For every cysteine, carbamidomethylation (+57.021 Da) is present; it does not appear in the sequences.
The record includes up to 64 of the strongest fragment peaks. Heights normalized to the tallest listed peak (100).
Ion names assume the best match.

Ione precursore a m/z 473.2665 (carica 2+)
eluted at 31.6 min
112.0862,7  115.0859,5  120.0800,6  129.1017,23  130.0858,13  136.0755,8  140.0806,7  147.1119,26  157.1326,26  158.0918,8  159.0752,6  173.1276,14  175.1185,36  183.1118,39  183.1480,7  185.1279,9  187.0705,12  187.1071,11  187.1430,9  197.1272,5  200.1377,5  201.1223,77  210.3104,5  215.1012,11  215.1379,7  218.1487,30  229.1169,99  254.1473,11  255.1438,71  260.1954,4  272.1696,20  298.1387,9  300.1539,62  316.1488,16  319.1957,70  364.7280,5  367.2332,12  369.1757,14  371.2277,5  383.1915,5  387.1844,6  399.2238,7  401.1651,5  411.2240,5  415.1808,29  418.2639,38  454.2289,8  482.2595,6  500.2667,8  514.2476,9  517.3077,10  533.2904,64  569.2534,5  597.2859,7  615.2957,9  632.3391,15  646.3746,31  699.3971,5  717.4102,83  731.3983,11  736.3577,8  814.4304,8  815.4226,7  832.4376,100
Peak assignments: 147.1119 y1 +K, 218.1487 y2 +A, 319.1957 y3 +T, 418.2639 y4 +V, 533.2904 y5 +D, 646.3746 y6 +I, 717.4102 y7 +A, 832.4376 y8 +D, 229.1169 b2 +ID, 300.1539 b3 +A, 129.1017 y1-H2O, 130.0858 y1-NH3, 200.1377 y2-H2O, 699.3971 y7-H2O, 814.4304 y8-H2O, 201.1223 a2, 157.1326 int. AI-CO, 159.0752 int. DA-CO, 185.1279 int. AI, 187.0705 int. DA, 187.1071 int. DV-CO, 215.1012 int. DV, 298.1387 int. DVT-H2O, 316.1488 int. DVT, 387.1844 int. DVTA, 399.2238 int. AIDV, 415.1808 int. DAID
Peptide matches:
1. IDAIDVTAK (prob. 99%)
Modified residues: none | Theoretical neutral mass: 944.5179 Da | Precursor mass error: +0.6 ppm | Explained intensity: 67% | Bond coverage: 8 of 8 | Observed mass: 944.518 Da | Order not fixed by the main ion series: none

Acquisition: Enzymatic digestion was performed using trypsin. For these measurements the instrument was Q Exactive HF-X.